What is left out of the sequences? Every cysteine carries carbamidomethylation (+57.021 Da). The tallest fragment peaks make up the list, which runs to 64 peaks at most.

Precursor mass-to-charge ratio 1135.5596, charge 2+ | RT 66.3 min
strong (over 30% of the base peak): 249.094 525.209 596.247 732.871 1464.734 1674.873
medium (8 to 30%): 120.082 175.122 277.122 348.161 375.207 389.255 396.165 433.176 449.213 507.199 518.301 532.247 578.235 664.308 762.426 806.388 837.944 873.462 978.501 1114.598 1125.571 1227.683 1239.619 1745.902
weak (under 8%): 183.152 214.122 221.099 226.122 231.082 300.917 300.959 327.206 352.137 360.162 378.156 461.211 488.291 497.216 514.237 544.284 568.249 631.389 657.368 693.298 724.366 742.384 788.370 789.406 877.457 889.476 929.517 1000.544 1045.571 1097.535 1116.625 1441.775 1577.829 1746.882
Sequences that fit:
  M[Oxidation]TFEAPLPQNFTDMIETLR: 99%
Calculated mass: 2269.0759 Da
Precursor mass error: +12.7 ppm
Bonds covered: 15 of 18
Protein match: Pseudouridine synthase (rluD, A0A1D2LDF9)
Protein positions: 282-300
Organism: Brochothrix thermosphacta
Neutral mass: 2269.105 Da
Residues whose order the peaks leave open: M1-T2, P8-Q9, T17-L18
Assigned peaks:
m/z 120.082: imm. F
m/z 175.122: y1
m/z 221.099: a2
m/z 226.122: internal PQ
m/z 231.082: b2-H2O
m/z 249.094: b2
m/z 277.122: internal FE
m/z 348.161: internal FEA
m/z 360.162: internal DMI
m/z 378.156: b3-H2O
m/z 389.255: y3
m/z 396.165: b3
m/z 449.213: internal TFEA
m/z 461.211: b4-CH4SO
m/z 497.216: a4
m/z 507.199: b4-H2O
m/z 518.301: y4
m/z 525.209: b4
m/z 532.247: b5-CH4SO
m/z 568.249: a5
m/z 578.235: b5-H2O
m/z 596.247: b5
m/z 631.389: y5
m/z 693.298: b6
m/z 724.366: y12-NH3++
m/z 732.871: y12++
m/z 742.384: b7-CH4SO
m/z 762.426: y6
m/z 788.370: b7-H2O
m/z 789.406: y13++
m/z 806.388: b7
m/z 837.944: y14++
m/z 873.462: y15++
m/z 877.457: y7
m/z 978.501: y8
m/z 1125.571: y9
m/z 1239.619: y10
m/z 1464.734: y12
m/z 1577.829: y13
m/z 1674.873: y14
m/z 1745.902: y15

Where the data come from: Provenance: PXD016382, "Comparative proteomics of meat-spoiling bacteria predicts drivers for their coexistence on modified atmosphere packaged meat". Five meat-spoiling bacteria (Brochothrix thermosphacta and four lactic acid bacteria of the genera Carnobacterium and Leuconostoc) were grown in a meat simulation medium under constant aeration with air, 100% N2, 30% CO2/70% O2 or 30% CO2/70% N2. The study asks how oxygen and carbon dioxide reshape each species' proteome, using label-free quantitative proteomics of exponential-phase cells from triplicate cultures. Sample conditions: material: bacterial cells; medium: meat simulation medium; time: exponential growth phase. The peptides result from digestion with trypsin. The instrument was Q Exactive HF-X, and the fragmentation method was HCD.